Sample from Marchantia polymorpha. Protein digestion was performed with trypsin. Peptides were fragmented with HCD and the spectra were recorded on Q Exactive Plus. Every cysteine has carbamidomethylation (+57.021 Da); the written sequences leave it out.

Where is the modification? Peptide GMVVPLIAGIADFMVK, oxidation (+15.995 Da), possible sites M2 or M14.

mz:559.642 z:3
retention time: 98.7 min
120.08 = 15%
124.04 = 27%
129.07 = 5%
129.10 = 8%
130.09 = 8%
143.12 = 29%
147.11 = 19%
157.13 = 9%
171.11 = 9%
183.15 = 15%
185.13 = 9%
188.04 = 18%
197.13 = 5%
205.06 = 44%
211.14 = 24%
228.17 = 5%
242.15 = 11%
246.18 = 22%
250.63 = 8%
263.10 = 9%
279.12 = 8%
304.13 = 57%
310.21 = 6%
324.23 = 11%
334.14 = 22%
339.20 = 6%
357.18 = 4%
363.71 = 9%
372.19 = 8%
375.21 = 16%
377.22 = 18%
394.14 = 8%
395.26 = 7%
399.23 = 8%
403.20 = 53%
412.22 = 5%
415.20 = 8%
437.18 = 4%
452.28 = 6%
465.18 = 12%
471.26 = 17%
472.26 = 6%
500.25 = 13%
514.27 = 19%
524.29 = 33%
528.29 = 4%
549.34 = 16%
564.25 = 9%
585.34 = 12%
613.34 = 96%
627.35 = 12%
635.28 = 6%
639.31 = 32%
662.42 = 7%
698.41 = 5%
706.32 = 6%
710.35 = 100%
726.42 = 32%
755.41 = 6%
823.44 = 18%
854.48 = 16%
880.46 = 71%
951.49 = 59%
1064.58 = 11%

Ion evidence (b6 at 613.34, y6 at 710.35 and y8 at 880.46) fits M2, not M14. The site turns out to be M2: GM(+15.99)VVPLIAGIADFMVK.

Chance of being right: 0.99
Peaks accounted for:
y1: 147.11
y2: 246.18
y3: 377.22
y4: 524.29
y5: 639.31
y6: 710.35
y7: 823.44
y7^2: 412.22
y8: 880.46
y9: 951.49
y10: 1064.58
b2: 205.06
b3: 304.13
b4: 403.20
b5: 500.25
b6: 613.34
b7: 726.42
b9: 854.48
y1-H2O: 129.10
y1-NH3: 130.09
y2-H2O: 228.17
b4-CH4SO: 339.20
b6-CH4SO: 549.34
b7-CH4SO: 662.42
a4: 375.21
a5: 472.26
a6: 585.34
internal-AG: 129.07
internal-GI-CO: 143.12
internal-IA-CO: 157.13
internal-GI: 171.11
internal-PL-CO: 183.15
internal-IA: 185.13
internal-VP: 197.13
internal-PL: 211.14
internal-IAG: 242.15
internal-DF: 263.10
internal-FM: 279.12
internal-VPL: 310.21
internal-PLI: 324.23
internal-ADF: 334.14
internal-GIAD: 357.18
internal-DFM: 394.14
internal-PLIA: 395.26
internal-PLIAG: 452.28
internal-ADFM: 465.18
imm. F: 120.08